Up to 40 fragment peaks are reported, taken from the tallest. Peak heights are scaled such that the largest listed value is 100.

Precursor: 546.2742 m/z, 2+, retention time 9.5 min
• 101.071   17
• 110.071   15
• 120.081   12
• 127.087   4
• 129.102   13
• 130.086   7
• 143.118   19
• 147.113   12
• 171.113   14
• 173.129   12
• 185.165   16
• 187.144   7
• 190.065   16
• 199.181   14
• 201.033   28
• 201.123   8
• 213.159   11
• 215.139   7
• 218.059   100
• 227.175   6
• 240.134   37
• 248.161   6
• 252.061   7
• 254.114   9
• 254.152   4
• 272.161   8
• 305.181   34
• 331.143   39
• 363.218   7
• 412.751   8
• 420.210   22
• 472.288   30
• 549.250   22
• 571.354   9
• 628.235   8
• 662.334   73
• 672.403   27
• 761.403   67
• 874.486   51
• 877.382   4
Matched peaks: y1 = 147.113; y2 = 248.161; y3 = 305.181; y4 = 420.210; y5 = 549.250; y6 = 662.334; y7 = 761.403; y8 = 874.486; b2 = 218.059; b3 = 331.143; y1-H2O = 129.102; y1-NH3 = 130.086; a2 = 190.065; int. LV-CO = 185.165; int. LV = 213.159
Match: GC[Carbamidomethyl]LVLEDGTK (0.99)
Modifications: carbamidomethylation on C2; Formula: C45H78N12O17S; Mass error: +0.9 ppm; Intensity explained: 60%; Protein: Multifunctional protein pyr1-3 (pyr1-3, P20054); Residues the ladder does not order: G1-C2

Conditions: The study covers Dictyostelium discoideum and Salmonella enterica subsp. enterica serovar Typhimurium str. 14028S. Sample conditions: fraction: gel slice 2. For digestion, trypsin was used. The peptide ions were fragmented by HCD; the mass spectrometer was Q Exactive.